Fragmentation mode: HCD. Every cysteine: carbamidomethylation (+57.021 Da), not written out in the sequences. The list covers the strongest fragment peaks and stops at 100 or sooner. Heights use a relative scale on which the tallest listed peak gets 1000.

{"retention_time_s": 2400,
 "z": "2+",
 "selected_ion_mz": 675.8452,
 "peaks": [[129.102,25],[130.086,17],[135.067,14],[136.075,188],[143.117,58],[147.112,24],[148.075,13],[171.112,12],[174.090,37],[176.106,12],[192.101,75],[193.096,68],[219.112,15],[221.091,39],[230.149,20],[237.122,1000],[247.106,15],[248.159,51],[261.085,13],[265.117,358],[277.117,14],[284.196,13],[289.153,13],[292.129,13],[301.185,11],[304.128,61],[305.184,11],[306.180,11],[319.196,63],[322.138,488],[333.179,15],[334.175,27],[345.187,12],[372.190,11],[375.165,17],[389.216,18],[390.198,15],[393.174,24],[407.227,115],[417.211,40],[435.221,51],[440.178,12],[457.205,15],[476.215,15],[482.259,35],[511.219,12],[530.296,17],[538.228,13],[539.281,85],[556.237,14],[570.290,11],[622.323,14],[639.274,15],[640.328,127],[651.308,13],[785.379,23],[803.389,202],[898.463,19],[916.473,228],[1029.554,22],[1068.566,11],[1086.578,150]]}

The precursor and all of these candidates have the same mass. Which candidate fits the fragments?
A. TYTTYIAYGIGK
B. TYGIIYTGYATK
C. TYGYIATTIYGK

B, TYGIIYTGYATK.

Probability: 99%
Peak annotations: 129.102 y1-18 | 130.086 y1-17 | 136.075 imm(Y) | 143.117 internal GI-28 | 147.112 y1 | 171.112 internal GI | 193.096 internal YG-28 | 221.091 internal YG | 230.149 y2-18 | 237.122 a2 | 247.106 b2-18 | 248.159 y2 | 265.117 b2 | 284.196 internal GII | 292.129 internal GYA | 301.185 y3-18 | 304.128 b3-18 | 319.196 y3 | 322.138 b3 | 334.175 internal YGI | 393.174 internal TGYA | 407.227 a4 | 417.211 b4-18 | 435.221 b4 | 482.259 y4 | 530.296 b5-18 | 539.281 y5 | 622.323 y6-18 | 640.328 y6 | 785.379 y7-18 | 803.389 y7 | 898.463 y8-18 | 916.473 y8 | 1029.554 y9 | 1068.566 y10-18 | 1086.578 y10